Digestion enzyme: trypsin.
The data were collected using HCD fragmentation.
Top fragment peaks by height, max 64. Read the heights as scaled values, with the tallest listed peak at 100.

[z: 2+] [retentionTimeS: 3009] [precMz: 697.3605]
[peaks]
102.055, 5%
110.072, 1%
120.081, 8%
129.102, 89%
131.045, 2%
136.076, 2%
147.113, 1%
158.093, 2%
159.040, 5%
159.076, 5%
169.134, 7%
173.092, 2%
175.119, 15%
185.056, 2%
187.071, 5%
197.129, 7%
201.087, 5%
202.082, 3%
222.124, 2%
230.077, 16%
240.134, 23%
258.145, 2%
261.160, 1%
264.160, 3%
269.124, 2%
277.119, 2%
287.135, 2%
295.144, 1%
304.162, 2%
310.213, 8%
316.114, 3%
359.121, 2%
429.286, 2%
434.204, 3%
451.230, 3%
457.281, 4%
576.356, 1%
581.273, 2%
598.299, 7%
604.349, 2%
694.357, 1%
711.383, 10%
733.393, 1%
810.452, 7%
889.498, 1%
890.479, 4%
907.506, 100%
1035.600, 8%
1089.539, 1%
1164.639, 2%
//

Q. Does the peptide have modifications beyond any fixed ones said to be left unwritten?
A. Yes. To be listed: carbamylation on the N-terminus.

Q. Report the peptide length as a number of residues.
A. Peptide length = 11 residues.

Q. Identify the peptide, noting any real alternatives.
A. (carb)-DAEKPVLFFER
Chance of being right: 99%

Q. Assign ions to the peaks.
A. y1 = 175.119 | y2 = 304.162 | y3 = 451.230 | y4 = 598.299 | y5 = 711.383 | y6 = 810.452 | y7 = 907.506 | y8 = 1035.600 | y9 = 1164.639 | b1 = 159.040 | b2 = 230.077 | b3 = 359.121 | y1-NH3 = 158.093 | y2-NH3 = 287.135 | y3-NH3 = 434.204 | y4-NH3 = 581.273 | y5-NH3 = 694.357 | y7-H2O = 889.498 | y7-NH3 = 890.479 | a1 = 131.045 | a2 = 202.082 | int. PV-CO = 169.134 | int. AE-CO = 173.092 | int. PV = 197.129 | int. AE = 201.087 | int. EK-H2O = 240.134 | int. EK = 258.145 | int. LF = 261.160 | int. FE = 277.119 | int. FF = 295.144 | int. PVL = 310.213 | int. PVLF = 457.281 | int. PVLFF = 604.349 | int. PVLFFE = 733.393 | immonium E = 102.055 | immonium F = 120.081

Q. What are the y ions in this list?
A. y1, y2, y3, y4, y5, y6, y7, y8 and y9.

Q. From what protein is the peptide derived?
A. Deoxycytidine kinase (DCK, P27707), residues 118 to 128.